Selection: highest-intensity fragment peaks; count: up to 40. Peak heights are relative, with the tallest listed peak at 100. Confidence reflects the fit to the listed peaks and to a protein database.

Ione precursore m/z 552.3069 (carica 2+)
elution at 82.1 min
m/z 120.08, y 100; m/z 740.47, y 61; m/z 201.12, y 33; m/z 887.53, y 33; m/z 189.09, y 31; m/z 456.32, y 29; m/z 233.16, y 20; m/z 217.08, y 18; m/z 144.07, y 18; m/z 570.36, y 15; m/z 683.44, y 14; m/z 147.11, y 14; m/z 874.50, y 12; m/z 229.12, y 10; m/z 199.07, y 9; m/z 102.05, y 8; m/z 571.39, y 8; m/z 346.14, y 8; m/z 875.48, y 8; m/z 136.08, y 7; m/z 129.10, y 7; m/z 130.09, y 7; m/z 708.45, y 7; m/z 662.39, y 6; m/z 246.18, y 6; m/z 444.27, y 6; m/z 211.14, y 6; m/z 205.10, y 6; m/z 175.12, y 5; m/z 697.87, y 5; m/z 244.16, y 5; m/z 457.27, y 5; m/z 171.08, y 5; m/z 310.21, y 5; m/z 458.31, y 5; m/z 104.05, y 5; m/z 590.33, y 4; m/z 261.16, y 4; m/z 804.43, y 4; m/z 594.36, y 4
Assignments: 147.11 is y1, 246.18 is y2, 456.32 is y4, 570.36 is y5, 683.44 is y6, 740.47 is y7, 887.53 is y8, 444.27 is y8^2, 217.08 is b2, 129.10 is y1-H2O, 130.09 is y1-NH3, 199.07 is b2-H2O, 346.14 is b3-H2O, 189.09 is a2, 205.10 is int(FG), 211.14 is int(PL), 310.21 is int(PLV), 120.08 is F immonium
Best match: DTFGLNPLVK
Estimated confidence: 99%
Modified residues: none; Formula: C51H82N12O15; Monoisotopic mass: 1102.6023 Da; Share of listed intensity explained: 67%; Bonds covered: 7 of 9; Order not fixed by the main ion series: D1-T2, P7-L8

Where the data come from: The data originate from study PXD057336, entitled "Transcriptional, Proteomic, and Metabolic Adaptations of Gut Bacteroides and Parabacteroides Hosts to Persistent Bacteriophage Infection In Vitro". The enzyme used for digestion was trypsin. Instrument and fragmentation method: Orbitrap Exploris 480, HCD.